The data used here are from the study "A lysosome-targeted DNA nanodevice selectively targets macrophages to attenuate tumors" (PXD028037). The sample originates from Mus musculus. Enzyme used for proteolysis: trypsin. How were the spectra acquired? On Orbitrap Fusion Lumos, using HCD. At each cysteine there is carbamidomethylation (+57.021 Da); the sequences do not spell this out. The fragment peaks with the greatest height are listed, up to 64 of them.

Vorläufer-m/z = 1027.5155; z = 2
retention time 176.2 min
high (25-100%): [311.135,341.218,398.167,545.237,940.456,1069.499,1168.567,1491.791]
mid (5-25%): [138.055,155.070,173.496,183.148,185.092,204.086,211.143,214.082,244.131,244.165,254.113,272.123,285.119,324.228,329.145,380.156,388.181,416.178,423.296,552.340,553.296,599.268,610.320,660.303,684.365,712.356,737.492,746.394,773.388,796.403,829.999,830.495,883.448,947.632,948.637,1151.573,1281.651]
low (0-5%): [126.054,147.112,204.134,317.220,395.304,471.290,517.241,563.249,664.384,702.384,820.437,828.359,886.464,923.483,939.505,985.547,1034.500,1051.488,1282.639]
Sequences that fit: {"[Acetyl]-AASGSFPLLVEGSWGPDPPK": 0.99}
Mass error: +0.4 ppm | Share of listed intensity explained: 70% | Backbone bonds with an ion: 17 of 19 | Protein match: Protein mono-ADP-ribosyltransferase PARP14 (Parp14, Q2EMV9) | Location: 2-21 | Taxon: Mus musculus | Neutral mass: 2053.016 Da
Peak annotations: y1 (147.112); y2 (244.165); y3 (341.218); y5 (553.296); y6 (610.320); y7 (796.403); y8 (883.448); y9 (940.456); y10 (1069.499); y11 (1168.567); y12 (1281.651); y14 (1491.791); y14++ (746.394); b2 (185.092); b3 (272.123); b4 (329.145); b5 (416.178); b6 (563.249); b7 (660.303); b8 (773.388); b9 (886.464); b10 (985.547); y10-H2O (1051.488); b3-H2O (254.113); b4-H2O (311.135); b5-H2O (398.167); b6-H2O (545.237); a3 (244.131); a5 (388.181); int. PL-CO (183.148); int. PL (211.143); int. PLL (324.228); int. PLLV (423.296); int. PLLVE (552.340)